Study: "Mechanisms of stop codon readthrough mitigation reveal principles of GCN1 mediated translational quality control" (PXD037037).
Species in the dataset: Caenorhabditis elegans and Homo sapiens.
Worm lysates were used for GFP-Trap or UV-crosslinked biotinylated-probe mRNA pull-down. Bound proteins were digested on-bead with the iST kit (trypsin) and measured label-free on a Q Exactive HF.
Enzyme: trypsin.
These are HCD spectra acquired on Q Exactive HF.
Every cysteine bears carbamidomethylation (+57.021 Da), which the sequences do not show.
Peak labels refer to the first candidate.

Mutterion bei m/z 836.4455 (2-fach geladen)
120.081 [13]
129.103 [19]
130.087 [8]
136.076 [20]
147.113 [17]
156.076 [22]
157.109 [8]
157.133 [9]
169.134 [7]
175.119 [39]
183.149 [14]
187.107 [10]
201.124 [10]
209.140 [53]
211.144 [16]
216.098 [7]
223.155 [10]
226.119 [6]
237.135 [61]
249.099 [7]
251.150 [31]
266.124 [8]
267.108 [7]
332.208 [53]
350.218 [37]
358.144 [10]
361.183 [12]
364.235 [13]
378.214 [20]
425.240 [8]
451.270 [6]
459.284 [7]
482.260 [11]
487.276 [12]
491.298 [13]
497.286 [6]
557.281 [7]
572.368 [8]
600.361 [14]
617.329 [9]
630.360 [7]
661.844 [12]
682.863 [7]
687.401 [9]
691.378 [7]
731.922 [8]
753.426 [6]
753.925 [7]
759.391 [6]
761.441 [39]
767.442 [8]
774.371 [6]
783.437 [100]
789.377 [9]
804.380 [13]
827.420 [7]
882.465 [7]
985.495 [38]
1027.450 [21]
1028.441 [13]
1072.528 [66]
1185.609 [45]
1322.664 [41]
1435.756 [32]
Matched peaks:
ion	m/z
y1-18	157.109
y1	175.119
int(LS)	201.124
a2	209.140
int(IH-28)	223.155
b2	237.135
int(IH)	251.150
b3-18	332.208
b3	350.218
int(IHL)	364.235
int(IHLS)	451.270
a4	459.284
b4	487.276
b10^2+	557.281
a5	572.368
b5	600.361
y6	630.360
y12^2+	661.844
b6	687.401
y7	759.391
y9	985.495
y10	1072.528
y11	1185.609
y12	1322.664
y13	1435.756
Putative peptide: HVIHLSPEEAAAIER
Certainty: 0.99
Molecular formula: C73H118N22O23 | Bond coverage: 9 of 14 | Protein match: UV excision repair protein RAD23 (rad-23, Q23451) | Protein positions: 271-285 | Stretches of unproven order: H1-V2, P7-E8, A11-E14